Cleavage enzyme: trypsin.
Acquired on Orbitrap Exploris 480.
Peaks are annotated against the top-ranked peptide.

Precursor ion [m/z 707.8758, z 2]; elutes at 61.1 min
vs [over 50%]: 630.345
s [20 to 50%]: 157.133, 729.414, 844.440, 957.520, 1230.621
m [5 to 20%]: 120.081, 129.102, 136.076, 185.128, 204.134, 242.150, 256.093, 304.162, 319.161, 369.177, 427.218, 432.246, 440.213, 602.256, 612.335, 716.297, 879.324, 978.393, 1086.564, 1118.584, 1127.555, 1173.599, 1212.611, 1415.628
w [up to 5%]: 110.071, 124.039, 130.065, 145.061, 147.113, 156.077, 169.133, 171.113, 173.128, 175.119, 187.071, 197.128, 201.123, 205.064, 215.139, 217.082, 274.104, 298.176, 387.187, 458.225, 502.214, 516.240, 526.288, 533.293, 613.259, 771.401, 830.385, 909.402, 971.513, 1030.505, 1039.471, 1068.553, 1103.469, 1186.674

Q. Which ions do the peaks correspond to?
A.
147.113  y1
204.134  y2
319.161  y3
432.246  y4
533.293  y5
630.345  y6
729.414  y7
844.440  y8
957.520  y9
1086.564  y10
1173.599  y11
1230.621  y12
185.128  b2
242.150  b3
458.225  b5
129.102  y1-18
612.335  y6-18
1068.553  y10-18
1212.611  y12-18
440.213  b5-18
157.133  a2
145.061  internal GS
169.133  internal VP-28
171.113  internal LG
197.128  internal VP
215.139  internal TL
217.082  internal SE
256.093  internal GSE-18
274.104  internal GSE
298.176  internal VPT
387.187  internal LGSE
427.218  internal PTLD

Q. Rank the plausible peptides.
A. ALGSELDVPTLDGK [firm]

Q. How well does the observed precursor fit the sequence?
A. Error in ppm: +1.4 (calculated m/z 707.8748).

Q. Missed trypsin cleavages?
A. None were missed.